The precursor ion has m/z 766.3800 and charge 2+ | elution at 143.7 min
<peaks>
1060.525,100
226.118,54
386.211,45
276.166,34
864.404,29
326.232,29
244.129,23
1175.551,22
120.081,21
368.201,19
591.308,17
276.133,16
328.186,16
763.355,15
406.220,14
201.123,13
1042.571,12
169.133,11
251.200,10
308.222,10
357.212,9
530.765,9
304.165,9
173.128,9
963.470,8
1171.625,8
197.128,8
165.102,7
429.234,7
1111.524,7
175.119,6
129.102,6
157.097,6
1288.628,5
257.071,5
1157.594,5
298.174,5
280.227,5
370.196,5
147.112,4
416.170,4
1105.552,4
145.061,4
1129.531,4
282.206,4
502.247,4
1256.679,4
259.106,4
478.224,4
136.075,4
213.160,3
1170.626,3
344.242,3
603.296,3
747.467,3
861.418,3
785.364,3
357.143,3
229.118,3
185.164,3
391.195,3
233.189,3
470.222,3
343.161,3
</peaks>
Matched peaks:
* 175.119 = y1 +R
* 276.166 = y2 +T
* 391.195 = y3 +D
* 478.224 = y4 +S
* 591.308 = y5 +L
* 763.355 = y7 +GD
* 864.404 = y8 +T
* 963.470 = y9 +V
* 1060.525 = y10 +P
* 530.765 = y10^2
* 1175.551 = y11 +D
* 1288.628 = y12 +L
* 145.061 = b1 +[Carbamyl]-T
* 244.129 = b2 +V
* 357.212 = b3 +L
* 226.118 = b2-18
* 169.133 = int PV-28
* 173.128 = int VT-28
* 185.164 = int VL-28
* 197.128 = int PV
* 201.123 = int VT
* 213.160 = int VL
* 229.118 = int LD
* 298.174 = int PVT
* 328.186 = int VLD
* 470.222 = int PVTGD
Candidate peptides:
* [Carbamyl]-TVLDPVTGDLSDTR [secure, 99%]
Chemical formula: C63H106N18O26 | Intensity explained: 58% | From protein: Splicing factor 3B subunit 3 (SF3B3, Q15393) | Precursor neutral mass: 1530.745 Da

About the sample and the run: Material from Homo sapiens was analysed. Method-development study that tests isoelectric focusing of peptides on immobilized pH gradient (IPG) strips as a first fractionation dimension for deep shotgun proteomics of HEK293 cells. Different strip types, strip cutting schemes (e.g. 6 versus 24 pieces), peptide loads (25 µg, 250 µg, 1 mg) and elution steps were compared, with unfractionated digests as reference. Conditions of this sample: run type: fraction series; strain: HEK293; material: cells; dose: 250 µg peptide; fraction: 01. Digestion protease: trypsin. Dissociation method: HCD.